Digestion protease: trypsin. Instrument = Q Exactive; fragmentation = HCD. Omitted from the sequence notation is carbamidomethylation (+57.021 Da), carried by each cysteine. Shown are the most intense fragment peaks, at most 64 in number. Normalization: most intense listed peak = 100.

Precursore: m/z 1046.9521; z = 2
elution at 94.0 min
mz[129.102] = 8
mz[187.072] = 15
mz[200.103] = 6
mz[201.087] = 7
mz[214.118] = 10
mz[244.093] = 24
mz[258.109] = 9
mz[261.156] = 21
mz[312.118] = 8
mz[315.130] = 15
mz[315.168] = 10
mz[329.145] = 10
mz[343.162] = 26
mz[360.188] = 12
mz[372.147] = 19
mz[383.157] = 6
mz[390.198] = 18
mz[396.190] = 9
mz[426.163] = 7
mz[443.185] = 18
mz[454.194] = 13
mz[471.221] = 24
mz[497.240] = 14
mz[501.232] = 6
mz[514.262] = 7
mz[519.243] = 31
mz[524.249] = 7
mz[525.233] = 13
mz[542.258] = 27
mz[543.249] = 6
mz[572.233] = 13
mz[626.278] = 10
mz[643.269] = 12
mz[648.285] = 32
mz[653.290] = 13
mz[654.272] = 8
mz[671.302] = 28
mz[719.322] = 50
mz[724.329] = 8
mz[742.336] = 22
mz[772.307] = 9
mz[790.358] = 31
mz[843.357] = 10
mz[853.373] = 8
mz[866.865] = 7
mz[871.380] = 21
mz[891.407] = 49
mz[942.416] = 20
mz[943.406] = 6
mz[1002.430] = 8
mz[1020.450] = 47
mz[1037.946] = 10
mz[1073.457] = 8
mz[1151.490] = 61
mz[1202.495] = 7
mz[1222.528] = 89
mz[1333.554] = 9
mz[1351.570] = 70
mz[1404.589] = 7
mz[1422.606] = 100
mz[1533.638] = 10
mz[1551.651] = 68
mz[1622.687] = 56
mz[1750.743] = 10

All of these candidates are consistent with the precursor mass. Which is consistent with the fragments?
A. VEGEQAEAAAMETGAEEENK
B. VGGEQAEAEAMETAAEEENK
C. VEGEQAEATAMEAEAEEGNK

B = VGGEQAEAEAMETAAEEENK. Compare the matched b and y ions: 6 for A, 25 for B and 2 for C.

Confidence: very strong, 99%
What each peak is:
y2+ +NK: 261.156
y3+ +E: 390.198
y4+ +E: 519.243
y5+ +E: 648.285
y6+ +A: 719.322
y7+ +A: 790.358
y8+ +T: 891.407
y9+ +E: 1020.450
y10+ +M: 1151.490
y11+ +A: 1222.528
y12+ +E: 1351.570
y13+ +A: 1422.606
y14+ +E: 1551.651
y15+ +A: 1622.687
y16+ +Q: 1750.743
b3+ +VGG: 214.118
b4+ +E: 343.162
b5+ +Q: 471.221
b6+ +A: 542.258
b7+ +E: 671.302
b8+ +A: 742.336
b9+ +E: 871.380
b10+ +A: 942.416
b11+ +M: 1073.457
b12+ +E: 1202.495
y4-H2O+: 501.232
y9-H2O+: 1002.430
y12-H2O+: 1333.554
y13-H2O+: 1404.589
y14-H2O+: 1533.638
y16-H2O++: 866.865
b5-NH3+: 454.194
b6-H2O+: 524.249
b6-NH3+: 525.233
b7-H2O+: 653.290
b7-NH3+: 654.272
b8-H2O+: 724.329
b9-H2O+: 853.373
a2+: 129.102
a4+: 315.168
a6+: 514.262
parent-H2O++: 1037.946
int GE: 187.072
int QA: 200.103
int AE: 201.087
int EN: 244.093
int EQ: 258.109
int GEQ: 315.130
int EQA: 329.145